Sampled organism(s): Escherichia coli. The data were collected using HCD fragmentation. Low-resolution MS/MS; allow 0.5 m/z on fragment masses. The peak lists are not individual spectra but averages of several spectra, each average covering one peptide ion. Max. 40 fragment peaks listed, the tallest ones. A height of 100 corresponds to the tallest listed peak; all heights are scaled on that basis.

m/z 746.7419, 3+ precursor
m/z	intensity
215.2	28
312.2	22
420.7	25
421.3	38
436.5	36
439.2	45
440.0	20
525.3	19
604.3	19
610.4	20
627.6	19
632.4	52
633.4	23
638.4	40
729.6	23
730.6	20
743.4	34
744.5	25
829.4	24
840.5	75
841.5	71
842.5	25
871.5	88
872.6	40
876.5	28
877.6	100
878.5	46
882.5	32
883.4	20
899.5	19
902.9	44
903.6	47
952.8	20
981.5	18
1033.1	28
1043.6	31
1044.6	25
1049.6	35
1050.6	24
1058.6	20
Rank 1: KEGAFVPFVTLGDPGIEQSL[Label:13C(6)]K (fairly high)
Elemental formula: C97[13C]6H162N24O31
Theoretical neutral mass: 2237.2039 Da
Cleavages seen: 5 of 20
From protein: Tryptophan synthase alpha chain (trpA, P0A877)
Protein's organism: Escherichia coli
Interpreted peaks: 877.6 y8+; 632.4 b6+ or y12++; 878.5 y8+ iso1; 439.2 b8++ or y8++; 1049.6 y10+; 876.5 b8+; 1050.6 y10+ iso1; 729.6 b7+; 610.4 y5+; 1058.6 b10-H2O+; 525.3 y10++